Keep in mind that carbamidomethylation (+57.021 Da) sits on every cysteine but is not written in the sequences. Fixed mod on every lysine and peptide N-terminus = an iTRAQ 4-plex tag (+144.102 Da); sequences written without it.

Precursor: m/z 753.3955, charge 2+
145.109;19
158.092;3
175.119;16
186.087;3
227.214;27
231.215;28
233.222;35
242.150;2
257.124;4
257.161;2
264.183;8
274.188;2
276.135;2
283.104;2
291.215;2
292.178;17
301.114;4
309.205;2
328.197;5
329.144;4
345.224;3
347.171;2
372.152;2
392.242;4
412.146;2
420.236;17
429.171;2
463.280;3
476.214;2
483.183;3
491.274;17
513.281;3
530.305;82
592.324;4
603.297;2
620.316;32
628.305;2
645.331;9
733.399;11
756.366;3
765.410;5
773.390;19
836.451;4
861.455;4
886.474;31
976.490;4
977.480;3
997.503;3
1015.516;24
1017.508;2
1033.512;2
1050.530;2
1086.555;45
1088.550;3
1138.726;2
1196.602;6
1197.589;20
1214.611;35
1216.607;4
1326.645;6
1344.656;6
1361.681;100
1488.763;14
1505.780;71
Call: FQAEIQDGQAVR
Estimated confidence: secure, 99%
Modifications: only the fixed ones | Elemental formula: C62[13C]3H104N19[15N]O21 | Mass error: +0.6 ppm | Bond coverage: 11 of 11 | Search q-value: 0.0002 | Protein match: Probable nicotinate-nucleotide pyrophosphorylase [carboxylating] (nadC, A0AB74ESJ6) | Precursor neutral mass: 1504.776 Da
Interpreted peaks: whole tag at 145.109, y1-NH3 at 158.092, y1 at 175.119, internal-GQ at 186.087, internal-IQ at 242.150, internal-GQA at 257.124, y2-NH3 at 257.161, a1 at 264.183, y2 at 274.188, b1 at 292.178, internal-QDG at 301.114, y3-NH3 at 328.197, internal-QAE at 329.144, y3 at 345.224, internal-DGQA at 372.152, a2 at 392.242, b2 at 420.236, internal-QDGQ at 429.171, a3 at 463.280, b3 at 491.274, y5-NH3 at 513.281, y5 at 530.305, a4 at 592.324, b4 at 620.316, y6-NH3 at 628.305, y6 at 645.331, b5 at 733.399, y7-NH3 at 756.366, y7 at 773.390, b6 at 861.455, y8 at 886.474, b7 at 976.490, y9-H2O at 997.503, y9 at 1015.516, b8 at 1033.512, y10 at 1086.555, y11-H2O at 1196.602, y11-NH3 at 1197.589, y11 at 1214.611, precursor at 1505.780

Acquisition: The sample under study is from Neisseria gonorrhoeae. The sample: material: cells; medium: GC agar; time: 20 h growth; extract: whole-cell lysate, tryptic peptides; itraq channels: reference strain ATCC 49226 (114) and three cephalosporin-resistant clinical isolates (115, 116, 117). Digested with trypsin. Mass spectrometer used: Q Exactive.